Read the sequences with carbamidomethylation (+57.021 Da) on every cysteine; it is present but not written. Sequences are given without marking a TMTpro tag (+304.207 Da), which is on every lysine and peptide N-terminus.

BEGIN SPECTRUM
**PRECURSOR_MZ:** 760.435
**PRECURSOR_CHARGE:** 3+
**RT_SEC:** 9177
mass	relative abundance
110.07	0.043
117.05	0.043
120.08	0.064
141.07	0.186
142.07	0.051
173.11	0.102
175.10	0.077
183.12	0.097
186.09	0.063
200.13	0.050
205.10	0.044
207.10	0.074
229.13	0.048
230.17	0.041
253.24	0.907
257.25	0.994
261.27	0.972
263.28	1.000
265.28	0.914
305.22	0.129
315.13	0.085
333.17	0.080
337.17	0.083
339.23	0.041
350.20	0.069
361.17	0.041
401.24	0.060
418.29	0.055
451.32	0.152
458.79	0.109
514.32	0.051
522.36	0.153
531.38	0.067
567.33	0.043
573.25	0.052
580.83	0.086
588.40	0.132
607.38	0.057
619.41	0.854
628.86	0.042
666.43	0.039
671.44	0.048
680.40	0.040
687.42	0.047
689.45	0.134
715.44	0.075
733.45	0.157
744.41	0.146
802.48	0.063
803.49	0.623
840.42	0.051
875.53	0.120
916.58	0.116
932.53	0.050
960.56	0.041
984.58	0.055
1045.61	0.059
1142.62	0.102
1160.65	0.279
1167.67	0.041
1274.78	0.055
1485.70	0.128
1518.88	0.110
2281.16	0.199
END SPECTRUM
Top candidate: ILGTNLEDIMAANPAK
P(correct): 0.99
Theoretical neutral mass: 2278.2852 Da; Intensity explained: 28%; Observed mass: 2278.283 Da
Matched peaks:
418.29: b1
451.32: y1
522.36: y2
531.38: b2
588.40: b3
619.41: y3
671.44: b4-H2O
689.45: b4
715.44: y4-H2O
733.45: y4
803.49: b5
875.53: y6
916.58: b6
1045.61: b7
1142.62: b8-H2O
1160.65: b8

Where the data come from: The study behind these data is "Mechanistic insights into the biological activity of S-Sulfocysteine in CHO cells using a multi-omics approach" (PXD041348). Species sampled: Cricetulus griseus. Conditions of this sample: run type: fraction series; strain: CHO-K1 GS; material: cells; extract: tryptic peptides, high pH reversed-phase fraction; fraction: fraction 3. Digestion enzyme: trypsin. The instrument was timsTOF Pro.